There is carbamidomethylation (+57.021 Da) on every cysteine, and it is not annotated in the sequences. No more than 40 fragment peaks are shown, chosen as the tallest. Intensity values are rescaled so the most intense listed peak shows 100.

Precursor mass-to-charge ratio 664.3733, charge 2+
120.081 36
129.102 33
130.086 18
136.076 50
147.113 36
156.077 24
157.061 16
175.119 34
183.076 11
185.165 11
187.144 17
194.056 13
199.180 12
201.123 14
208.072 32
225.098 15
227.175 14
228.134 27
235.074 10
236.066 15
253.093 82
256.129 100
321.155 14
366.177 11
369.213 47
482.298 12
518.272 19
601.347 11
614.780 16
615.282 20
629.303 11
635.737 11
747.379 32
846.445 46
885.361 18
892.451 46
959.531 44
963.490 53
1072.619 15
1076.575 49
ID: [+42.0106]-NVLLVTQHYAK
Certainty: 0.90
Other candidates: -
Molecular formula: C61H98N16O17 | Calculated mass: 1326.7296 Da | Explained intensity: 50% | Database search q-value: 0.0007 | Taxon: Homo sapiens
Peak assignments: 147.11 y1+, 518.27 y4+, 747.38 y6+, 846.45 y7+, 959.53 y8+, 1072.62 y9+, 157.06 b1+, 256.13 b2+, 369.21 b3+, 482.30 b4+, 129.10 y1-H2O+, 130.09 y1-NH3+, 201.12 y2-NH3+, 629.30 y5-NH3+, 228.13 a2+, 199.18 int LL-CO, 227.18 int LL, 136.08 immonium Y

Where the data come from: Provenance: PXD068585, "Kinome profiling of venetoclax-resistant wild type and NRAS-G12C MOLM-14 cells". organism=Homo sapiens. enzyme=trypsin. Acquisition: HCD on Q Exactive HF.